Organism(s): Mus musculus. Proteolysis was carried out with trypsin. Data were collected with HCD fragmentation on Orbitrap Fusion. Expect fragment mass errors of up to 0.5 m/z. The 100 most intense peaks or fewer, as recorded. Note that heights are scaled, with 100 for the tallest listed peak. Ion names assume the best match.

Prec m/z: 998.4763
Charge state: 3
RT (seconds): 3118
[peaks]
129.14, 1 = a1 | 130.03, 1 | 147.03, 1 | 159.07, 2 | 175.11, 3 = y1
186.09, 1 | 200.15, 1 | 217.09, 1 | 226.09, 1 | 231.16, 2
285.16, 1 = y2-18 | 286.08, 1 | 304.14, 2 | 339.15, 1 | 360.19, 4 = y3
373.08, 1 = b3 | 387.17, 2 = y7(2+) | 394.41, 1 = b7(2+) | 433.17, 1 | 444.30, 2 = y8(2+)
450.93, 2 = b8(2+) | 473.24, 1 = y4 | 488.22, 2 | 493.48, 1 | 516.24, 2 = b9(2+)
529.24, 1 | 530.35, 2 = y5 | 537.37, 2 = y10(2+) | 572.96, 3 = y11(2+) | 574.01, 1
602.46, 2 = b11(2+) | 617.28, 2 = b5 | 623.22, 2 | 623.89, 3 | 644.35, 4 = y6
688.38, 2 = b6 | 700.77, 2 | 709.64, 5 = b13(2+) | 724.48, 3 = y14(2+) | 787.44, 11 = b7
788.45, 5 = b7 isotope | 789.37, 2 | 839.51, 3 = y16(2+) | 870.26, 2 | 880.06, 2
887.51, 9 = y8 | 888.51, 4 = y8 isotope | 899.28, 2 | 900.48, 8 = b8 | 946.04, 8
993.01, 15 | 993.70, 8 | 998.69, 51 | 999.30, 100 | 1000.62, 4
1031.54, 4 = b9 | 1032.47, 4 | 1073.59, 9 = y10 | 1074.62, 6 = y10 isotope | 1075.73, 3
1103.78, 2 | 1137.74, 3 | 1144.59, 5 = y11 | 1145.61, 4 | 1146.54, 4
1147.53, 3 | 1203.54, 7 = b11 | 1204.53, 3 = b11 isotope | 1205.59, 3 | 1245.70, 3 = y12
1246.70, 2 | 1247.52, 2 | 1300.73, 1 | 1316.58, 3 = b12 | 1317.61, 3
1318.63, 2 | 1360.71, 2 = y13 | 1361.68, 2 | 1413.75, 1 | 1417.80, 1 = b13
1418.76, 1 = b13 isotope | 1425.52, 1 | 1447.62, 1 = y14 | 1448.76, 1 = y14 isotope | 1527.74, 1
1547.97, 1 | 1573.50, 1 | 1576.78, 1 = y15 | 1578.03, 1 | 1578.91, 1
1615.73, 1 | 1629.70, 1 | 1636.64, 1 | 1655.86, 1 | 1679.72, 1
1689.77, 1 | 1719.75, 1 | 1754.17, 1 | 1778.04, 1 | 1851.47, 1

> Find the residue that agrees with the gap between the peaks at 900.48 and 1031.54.
The step is 131.06; methionine (M) has residue mass 131.04 and matches it.

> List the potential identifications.
RTDEDAVLMDGLTESDTASVNENGLGKR
Confidence: 0.99
Other candidates: none

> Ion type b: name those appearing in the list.
b3, b5, b6, b7, b8, b9, b11, b12 and b13.

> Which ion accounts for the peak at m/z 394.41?
m/z 394.41: b7(2+), the first 7 residues (RTDEDAV), charge 2+.

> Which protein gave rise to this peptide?
Isoform A of RNA-binding protein FXR1 (Fxr1, Q61584-2), residues 510 to 537.